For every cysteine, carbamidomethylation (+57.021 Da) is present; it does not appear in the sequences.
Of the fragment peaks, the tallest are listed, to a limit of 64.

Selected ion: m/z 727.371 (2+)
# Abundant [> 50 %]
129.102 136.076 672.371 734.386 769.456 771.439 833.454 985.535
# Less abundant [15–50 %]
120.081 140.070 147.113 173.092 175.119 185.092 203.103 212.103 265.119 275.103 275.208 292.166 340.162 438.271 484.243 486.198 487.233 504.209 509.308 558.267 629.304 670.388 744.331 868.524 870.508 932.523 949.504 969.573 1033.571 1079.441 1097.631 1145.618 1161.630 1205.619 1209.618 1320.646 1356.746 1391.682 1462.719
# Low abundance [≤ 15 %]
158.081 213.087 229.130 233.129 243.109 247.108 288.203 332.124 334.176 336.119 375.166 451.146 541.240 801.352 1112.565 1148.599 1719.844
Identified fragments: Y immonium (136.076), y7+ (833.454), y7-CH4SO+ (769.456), y6+ (734.386), y9-CH4SO+ (969.573), y6-CH4SO+ (670.388), y9+ (1033.571), y11-CH4SO+ (1097.631), y8+ (932.523), y8-CH4SO+ (868.524), a2+ (265.119), y11+ (1161.630), b2-H2O+ (275.103), b5-H2O+ (504.209), y1+ (175.119), b3-H2O+ (332.124), y2+ (288.203)
Candidate: EYGATVVGM[Oxidation]EILR, 99%
Modified residues: oxidation on M9
Formula: C63H104N16O21S
Calculated mass: 1452.7283 Da
Backbone bonds with an ion: 7 of 12
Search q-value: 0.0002
Measured neutral mass: 1452.727 Da
Peptide ends: one end was not made by the enzyme

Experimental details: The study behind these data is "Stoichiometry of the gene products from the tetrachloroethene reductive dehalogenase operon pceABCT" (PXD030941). Proteolytic enzyme: trypsin. MS used: Orbitrap Exploris 480.